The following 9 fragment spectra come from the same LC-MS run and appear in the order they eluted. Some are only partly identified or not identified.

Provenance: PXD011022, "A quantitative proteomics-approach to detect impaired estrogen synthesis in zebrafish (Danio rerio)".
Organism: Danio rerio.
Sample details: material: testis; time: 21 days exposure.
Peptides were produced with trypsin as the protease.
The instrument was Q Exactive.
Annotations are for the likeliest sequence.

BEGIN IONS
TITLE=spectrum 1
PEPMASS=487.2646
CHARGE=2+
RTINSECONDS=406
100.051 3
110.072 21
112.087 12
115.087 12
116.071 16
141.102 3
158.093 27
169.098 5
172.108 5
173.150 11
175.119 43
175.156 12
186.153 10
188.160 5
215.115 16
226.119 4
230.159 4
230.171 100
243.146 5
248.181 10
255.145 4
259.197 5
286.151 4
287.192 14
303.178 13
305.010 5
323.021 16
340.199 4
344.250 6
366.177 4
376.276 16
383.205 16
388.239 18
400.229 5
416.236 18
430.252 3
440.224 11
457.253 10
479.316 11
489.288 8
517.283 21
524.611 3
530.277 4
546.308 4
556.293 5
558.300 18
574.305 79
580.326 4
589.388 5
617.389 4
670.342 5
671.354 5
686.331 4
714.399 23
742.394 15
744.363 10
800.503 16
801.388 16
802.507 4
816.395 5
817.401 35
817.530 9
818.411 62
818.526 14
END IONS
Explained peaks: 112.09 (imm. R-17) | 158.09 (y1-17) | 175.12 (y1) | 215.12 (y2-17) | 226.12 (int GPA) | 230.17 (cleaved tag) | 259.20 (a1) | 286.15 (y3-17) | 287.19 (b1) | 303.18 (y3) | 383.21 (y4-17) | 388.24 (a2) | 400.23 (y4) | 416.24 (b2) | 440.22 (y5-17) | 457.25 (y5) | 489.29 (a3) | 517.28 (b3) | 546.31 (a4) | 556.29 (b4-18) | 558.30 (y6) | 574.31 (b4) | 671.35 (b5) | 714.40 (a6) | 742.39 (b6)
Proposed sequence: (tmt)-GETGPAGR
How sure: very high, 99%
Molecular formula: C37[13C]4H69N12[15N]O14
Calculated monoisotopic mass: 972.5191 Da
Source protein: Chihuahua (col1a1a, Q6U1J5)
Position in protein: 895-902
Precursor neutral mass: 972.515 Da

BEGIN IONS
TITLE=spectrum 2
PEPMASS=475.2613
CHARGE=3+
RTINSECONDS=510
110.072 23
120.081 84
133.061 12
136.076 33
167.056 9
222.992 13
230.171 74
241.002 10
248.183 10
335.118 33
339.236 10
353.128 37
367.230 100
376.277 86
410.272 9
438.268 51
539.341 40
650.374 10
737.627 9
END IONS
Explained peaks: 110.07 (imm. H) | 120.08 (imm. F) | 136.08 (imm. Y) | 230.17 (cleaved tag) | 339.24 (a1) | 367.23 (b1) | 376.28 (y1) | 410.27 (a2) | 438.27 (b2) | 539.34 (y2) | 650.37 (y3-17)
Proposed sequence: (tmt)-HAFGDQYK(tmt)
How sure: very high, 98%
Molecular formula: C60[13C]8H100N14[15N]2O17
Calculated monoisotopic mass: 1422.7661 Da
Source protein: Isocitrate dehydrogenase [NADP] (idh2, Q7ZUP6)
Position in protein: 171-178
Precursor neutral mass: 1422.762 Da

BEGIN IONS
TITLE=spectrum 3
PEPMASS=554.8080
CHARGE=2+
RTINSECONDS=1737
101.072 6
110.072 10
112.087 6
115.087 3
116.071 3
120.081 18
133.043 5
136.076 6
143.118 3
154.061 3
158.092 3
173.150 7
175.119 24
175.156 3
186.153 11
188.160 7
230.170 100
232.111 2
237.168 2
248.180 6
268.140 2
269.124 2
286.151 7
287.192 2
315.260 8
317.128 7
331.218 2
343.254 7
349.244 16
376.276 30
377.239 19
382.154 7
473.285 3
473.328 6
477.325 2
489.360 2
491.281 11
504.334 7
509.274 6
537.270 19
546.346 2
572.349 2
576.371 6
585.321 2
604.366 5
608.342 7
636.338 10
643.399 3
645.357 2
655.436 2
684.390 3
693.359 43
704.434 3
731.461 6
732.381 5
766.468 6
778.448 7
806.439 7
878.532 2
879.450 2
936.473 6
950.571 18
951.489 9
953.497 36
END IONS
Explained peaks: 101.07 (imm. Q) | 112.09 (imm. R-17) | 120.08 (imm. F) | 133.04 (imm. C(cam)) | 158.09 (y1-17) | 175.12 (y1) | 230.17 (cleaved tag) | 286.15 (y2-17) | 317.13 (int C(cam)VG) | 349.24 (a1) | 377.24 (b1) | 473.29 (y4) | 509.27 (a2) | 537.27 (b2) | 572.35 (y5) | 608.34 (a3) | 636.34 (b3) | 693.36 (b4) | 732.38 (y6) | 778.45 (a5) | 806.44 (b5)
Proposed sequence: (tmt)-FC(cam)VGLQR
How sure: very high, 99%
Molecular formula: C46[13C]4H82N13[15N]O12S
Calculated monoisotopic mass: 1107.6062 Da
Source protein: creatine kinase (ckma, A2BHA3)
Position in protein: 253-259
Precursor neutral mass: 1107.601 Da

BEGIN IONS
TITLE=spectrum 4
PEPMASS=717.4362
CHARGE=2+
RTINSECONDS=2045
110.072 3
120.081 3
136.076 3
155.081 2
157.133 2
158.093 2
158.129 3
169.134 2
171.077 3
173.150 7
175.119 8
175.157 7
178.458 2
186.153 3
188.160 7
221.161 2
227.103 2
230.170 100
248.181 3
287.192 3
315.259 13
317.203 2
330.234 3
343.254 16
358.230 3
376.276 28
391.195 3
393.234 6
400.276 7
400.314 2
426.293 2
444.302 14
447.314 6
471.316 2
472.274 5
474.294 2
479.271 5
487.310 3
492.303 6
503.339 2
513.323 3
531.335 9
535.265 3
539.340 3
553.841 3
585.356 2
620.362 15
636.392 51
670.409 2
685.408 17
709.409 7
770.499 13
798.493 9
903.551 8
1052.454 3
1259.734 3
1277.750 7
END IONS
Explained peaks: 136.08 (imm. Y) | 230.17 (cleaved tag) | 315.26 (a1) | 343.25 (b1) | 376.28 (y1) | 426.29 (b2-18) | 444.30 (b2) | 503.34 (a3) | 513.32 (b3-18) | 531.34 (b3) | 539.34 (y2) | 636.39 (y3) | 685.41 (b5) | 770.50 (a6) | 798.49 (b6) | 903.55 (y6)
Proposed sequence: (tmt)-LTSPGIPYK(tmt)
How sure: very high, 99%
Molecular formula: C62[13C]8H114N12[15N]2O17
Calculated monoisotopic mass: 1432.8695 Da
Source protein: NAD(P) transhydrogenase, mitochondrial isoform X1 (nnt, A0AC58I8H8)
Position in protein: 43-51
Precursor neutral mass: 1432.858 Da

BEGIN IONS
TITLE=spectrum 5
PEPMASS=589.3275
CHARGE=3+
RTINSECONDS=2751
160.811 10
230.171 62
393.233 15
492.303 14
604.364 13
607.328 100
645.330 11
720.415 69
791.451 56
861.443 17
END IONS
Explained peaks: 230.17 (cleaved tag) | 607.33 (b3) | 720.42 (b4)
Proposed sequence: (tmt)-DVYIQPTQDTK(tmt)
How sure: low, 45%
Precursor neutral mass: 1764.961 Da

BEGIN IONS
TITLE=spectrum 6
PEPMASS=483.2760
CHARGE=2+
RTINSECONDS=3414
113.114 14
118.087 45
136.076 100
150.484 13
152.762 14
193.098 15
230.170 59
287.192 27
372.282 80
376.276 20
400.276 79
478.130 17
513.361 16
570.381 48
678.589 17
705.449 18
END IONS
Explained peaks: 118.09 (y1) | 136.08 (imm. Y) | 230.17 (cleaved tag) | 287.19 (b1) | 372.28 (a2) | 400.28 (b2) | 513.36 (b3) | 570.38 (b4)
Proposed sequence: (tmt)-GLIGYDV
How sure: very high, 99%
Molecular formula: C42[13C]4H73N8[15N]O13
Calculated monoisotopic mass: 964.5432 Da
Source protein: ATP synthase subunit g (atp5l, Q6P6E0)
Position in protein: 97-103
Precursor neutral mass: 964.537 Da

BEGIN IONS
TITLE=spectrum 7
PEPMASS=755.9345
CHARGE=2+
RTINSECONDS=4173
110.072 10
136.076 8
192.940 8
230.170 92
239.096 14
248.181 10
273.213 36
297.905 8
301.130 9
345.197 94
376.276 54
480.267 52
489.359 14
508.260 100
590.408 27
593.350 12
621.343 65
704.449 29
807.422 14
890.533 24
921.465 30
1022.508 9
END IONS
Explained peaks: 136.08 (imm. Y) | 230.17 (cleaved tag) | 301.13 (int WN) | 345.20 (b1) | 376.28 (y1) | 480.27 (a2) | 489.36 (y2) | 508.26 (b2) | 590.41 (y3) | 593.35 (a3) | 621.34 (b3) | 704.45 (y4) | 807.42 (b4) | 890.53 (y5) | 921.47 (b5) | 1022.51 (b6)
Proposed sequence: (tmt)-DYIWNTLK(tmt)
How sure: very high, 99%
Molecular formula: C66[13C]8H113N13[15N]2O18
Calculated monoisotopic mass: 1509.8597 Da
Source protein: Citrate synthase, mitochondrial (cs, Q7ZVY5)
Position in protein: 332-339
Precursor neutral mass: 1509.854 Da

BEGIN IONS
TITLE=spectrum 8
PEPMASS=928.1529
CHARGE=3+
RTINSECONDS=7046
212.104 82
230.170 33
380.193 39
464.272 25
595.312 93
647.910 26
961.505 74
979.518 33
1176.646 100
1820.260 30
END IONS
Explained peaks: 212.10 (int PN) | 230.17 (cleaved tag) | 464.27 (b2) | 595.31 (b3) | 961.51 (b7-18) | 979.52 (b7) | 1176.65 (y8)
Proposed sequence: (tmt)-FSMPSISVPNVSMPDVDFNLK(tmt)
How sure: low, 60%
Precursor neutral mass: 2781.437 Da

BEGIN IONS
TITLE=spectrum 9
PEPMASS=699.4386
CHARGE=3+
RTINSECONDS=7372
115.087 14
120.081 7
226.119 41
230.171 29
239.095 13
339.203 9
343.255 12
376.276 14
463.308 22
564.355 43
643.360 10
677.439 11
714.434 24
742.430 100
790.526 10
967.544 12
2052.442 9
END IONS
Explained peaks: 226.12 (int PQ) | 230.17 (cleaved tag) | 339.20 (int PQL) | 343.26 (b1) | 376.28 (y1) | 463.31 (y2) | 564.36 (y3) | 643.36 (b4) | 677.44 (y4) | 714.43 (a5) | 742.43 (b5) | 790.53 (y5) | 967.54 (b7)
Proposed sequence: (tmt)-IQDGVPQLLLLLTSK(tmt)
How sure: very high, 99%
Molecular formula: C91[13C]8H172N20[15N]2O26
Calculated monoisotopic mass: 2095.3022 Da
Source protein: Uncharacterized protein col6a3 isoform X1 (col6a3, A0AC58GGD6)
Position in protein: 331-345
Precursor neutral mass: 2095.294 Da